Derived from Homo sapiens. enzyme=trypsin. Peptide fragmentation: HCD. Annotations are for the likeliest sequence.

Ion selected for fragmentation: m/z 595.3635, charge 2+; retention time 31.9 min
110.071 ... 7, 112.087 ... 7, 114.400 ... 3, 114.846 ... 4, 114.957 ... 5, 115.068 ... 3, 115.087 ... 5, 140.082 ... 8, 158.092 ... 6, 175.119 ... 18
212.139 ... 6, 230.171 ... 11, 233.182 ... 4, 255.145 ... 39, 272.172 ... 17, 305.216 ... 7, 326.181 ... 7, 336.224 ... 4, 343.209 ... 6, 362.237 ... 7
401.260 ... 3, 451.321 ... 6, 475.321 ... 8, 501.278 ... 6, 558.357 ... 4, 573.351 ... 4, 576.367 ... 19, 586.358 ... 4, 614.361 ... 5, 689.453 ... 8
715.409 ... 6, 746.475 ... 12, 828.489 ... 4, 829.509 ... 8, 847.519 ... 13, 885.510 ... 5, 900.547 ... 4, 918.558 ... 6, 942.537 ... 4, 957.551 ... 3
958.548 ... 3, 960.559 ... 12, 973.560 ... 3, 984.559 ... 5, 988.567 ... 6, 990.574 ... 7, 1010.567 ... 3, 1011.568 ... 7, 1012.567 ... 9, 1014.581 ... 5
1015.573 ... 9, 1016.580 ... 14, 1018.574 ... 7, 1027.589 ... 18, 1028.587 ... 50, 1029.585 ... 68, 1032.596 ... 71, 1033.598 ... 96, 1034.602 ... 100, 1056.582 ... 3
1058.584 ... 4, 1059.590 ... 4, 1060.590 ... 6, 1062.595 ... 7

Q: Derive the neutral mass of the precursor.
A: That works out to 1188.712 Da: (m/z − 1.00728) × 2.

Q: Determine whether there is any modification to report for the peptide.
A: Yes. Modification entry: a TMTpro tag on the N-terminus.

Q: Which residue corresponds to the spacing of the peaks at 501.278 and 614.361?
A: The separation is 113.083, consistent with leucine or isoleucine (L/I) at residue mass 113.084.

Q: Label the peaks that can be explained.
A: immonium R-NH3 112.087, y1-NH3 158.092, y1 175.119, y2-NH3 255.145, y2 272.172, whole tag 305.216, y3-NH3 326.181, y3 343.209, b1 362.237, b2 475.321, y5 501.278, b3-H2O 558.357, b3 576.367, prec-H2O++ 586.358, y6 614.361, b4 689.453, y7 715.409, b5 746.475, y8 828.489, b6-H2O 829.509, b6 847.519, b7-H2O 900.547, b7 918.558

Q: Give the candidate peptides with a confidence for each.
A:
1. [TMTpro]-GLTLGTAPR (confidence 99%)

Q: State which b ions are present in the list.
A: b1, b2, b3, b4, b5, b6 and b7.

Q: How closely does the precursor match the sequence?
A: From the calculated m/z, 595.3648, an error of -2.2 ppm follows.

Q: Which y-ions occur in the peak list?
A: y1, y2, y3, y5, y6, y7 and y8.